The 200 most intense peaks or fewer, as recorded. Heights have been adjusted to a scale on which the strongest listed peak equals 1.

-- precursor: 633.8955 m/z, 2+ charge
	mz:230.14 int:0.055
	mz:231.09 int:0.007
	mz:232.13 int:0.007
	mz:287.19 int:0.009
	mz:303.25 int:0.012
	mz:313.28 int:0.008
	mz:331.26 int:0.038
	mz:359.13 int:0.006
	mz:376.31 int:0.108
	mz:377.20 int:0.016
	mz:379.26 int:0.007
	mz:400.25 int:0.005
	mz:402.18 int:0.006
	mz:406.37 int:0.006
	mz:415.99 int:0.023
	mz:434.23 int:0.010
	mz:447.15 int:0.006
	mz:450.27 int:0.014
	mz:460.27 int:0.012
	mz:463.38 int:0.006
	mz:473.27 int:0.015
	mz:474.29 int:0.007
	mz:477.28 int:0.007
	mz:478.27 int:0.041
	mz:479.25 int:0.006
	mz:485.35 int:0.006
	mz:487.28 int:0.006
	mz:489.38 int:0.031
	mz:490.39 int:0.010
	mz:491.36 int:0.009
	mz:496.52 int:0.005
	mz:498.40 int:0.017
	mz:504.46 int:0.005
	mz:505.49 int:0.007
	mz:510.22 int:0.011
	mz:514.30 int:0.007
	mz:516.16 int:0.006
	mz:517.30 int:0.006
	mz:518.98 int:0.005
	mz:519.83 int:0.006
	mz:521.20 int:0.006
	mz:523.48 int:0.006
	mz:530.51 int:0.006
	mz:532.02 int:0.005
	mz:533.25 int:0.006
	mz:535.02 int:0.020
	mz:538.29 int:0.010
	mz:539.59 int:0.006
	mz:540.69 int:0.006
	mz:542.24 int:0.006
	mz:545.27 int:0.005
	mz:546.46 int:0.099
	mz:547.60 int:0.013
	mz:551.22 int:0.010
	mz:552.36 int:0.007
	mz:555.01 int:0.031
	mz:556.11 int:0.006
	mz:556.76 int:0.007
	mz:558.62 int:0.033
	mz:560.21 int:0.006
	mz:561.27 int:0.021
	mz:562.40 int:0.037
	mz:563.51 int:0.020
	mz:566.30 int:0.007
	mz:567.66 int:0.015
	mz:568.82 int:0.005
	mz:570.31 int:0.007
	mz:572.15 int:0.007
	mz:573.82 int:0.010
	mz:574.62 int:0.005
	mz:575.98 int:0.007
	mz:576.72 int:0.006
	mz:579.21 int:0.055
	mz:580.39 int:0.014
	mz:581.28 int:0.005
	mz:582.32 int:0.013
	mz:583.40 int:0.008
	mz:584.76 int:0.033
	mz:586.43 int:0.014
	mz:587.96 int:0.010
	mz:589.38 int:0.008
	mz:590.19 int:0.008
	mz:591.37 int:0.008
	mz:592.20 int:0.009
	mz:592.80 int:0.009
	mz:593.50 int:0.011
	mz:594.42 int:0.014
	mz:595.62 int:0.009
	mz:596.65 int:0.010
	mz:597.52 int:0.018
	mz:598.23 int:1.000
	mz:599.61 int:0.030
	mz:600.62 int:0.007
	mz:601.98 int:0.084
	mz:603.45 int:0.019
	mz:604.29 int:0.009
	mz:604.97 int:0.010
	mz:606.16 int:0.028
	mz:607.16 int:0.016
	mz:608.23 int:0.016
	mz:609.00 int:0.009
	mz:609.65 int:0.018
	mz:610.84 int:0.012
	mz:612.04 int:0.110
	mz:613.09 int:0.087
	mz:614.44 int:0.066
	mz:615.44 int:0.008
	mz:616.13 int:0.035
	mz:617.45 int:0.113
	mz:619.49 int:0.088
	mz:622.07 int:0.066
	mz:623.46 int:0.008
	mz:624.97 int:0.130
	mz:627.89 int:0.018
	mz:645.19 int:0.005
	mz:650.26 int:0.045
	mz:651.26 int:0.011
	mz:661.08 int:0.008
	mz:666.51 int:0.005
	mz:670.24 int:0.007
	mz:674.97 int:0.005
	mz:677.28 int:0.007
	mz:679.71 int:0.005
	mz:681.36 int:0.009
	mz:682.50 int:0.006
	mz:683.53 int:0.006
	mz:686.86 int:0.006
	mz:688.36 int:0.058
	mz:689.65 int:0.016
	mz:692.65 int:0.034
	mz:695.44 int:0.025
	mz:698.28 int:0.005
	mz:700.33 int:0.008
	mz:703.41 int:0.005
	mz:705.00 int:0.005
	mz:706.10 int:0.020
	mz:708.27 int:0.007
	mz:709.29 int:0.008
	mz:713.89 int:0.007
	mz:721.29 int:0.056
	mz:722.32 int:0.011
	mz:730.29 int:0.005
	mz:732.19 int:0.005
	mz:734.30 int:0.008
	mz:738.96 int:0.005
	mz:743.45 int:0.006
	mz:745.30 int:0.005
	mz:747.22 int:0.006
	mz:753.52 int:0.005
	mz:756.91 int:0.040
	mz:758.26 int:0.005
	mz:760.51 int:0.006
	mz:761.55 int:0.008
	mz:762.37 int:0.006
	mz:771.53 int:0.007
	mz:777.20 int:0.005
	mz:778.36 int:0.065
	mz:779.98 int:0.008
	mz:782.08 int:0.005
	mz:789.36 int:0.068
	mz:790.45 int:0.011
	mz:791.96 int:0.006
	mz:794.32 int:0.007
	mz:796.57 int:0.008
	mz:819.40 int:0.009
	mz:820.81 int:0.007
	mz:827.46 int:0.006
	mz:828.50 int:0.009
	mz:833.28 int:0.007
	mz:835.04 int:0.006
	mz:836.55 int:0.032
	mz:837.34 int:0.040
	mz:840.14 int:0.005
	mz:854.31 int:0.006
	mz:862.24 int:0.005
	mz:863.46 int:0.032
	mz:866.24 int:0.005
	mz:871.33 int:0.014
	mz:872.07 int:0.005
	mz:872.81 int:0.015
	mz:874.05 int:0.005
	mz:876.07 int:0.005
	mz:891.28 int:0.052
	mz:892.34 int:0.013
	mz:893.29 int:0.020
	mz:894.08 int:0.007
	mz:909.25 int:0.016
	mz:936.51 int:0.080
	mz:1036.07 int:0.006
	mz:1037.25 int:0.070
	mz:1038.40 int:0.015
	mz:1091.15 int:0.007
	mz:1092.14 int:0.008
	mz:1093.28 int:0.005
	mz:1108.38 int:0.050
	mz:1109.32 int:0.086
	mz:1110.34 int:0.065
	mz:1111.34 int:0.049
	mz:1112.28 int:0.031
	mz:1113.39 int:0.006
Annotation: 376.31 = y(1) +K[+229.1629], 489.38 = y(2) +I, 546.46 = y(3) +G, 617.45 = y(4) +A, 688.36 = y(5) +A, 789.36 = y(6) +T, 936.51 = y(7) +F, 331.26 = b(1) +[+229.1629]-T, 478.27 = b(2) +F, 579.21 = b(3) +T, 650.26 = b(4) +A, 721.29 = b(5) +A, 778.36 = b(6) +G, 891.28 = b(7) +I, 561.27 = b(3)-H2O, 863.46 = a(7), 624.97 = prec-H2O(2+), 377.20 = y(1) 13C, 479.25 = b(2) 13C, 490.39 = y(2) 13C, 547.60 = y(3) 13C, 580.39 = b(3) 13C, 651.26 = b(4) 13C, 722.32 = b(5) 13C, 790.45 = y(6) 13C, 892.34 = b(7) 13C
Assignment: [+229.1629]-TFTAAGIK[+229.1629]
Estimated confidence: almost certain
Protein's organism: Homo sapiens

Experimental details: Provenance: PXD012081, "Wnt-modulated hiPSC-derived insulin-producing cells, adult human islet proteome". This one is from Homo sapiens. Proteolytic enzyme: trypsin. Fragmentation: CID; instrument: Orbitrap Fusion. The fragment scans are low resolution (about ±0.5 m/z).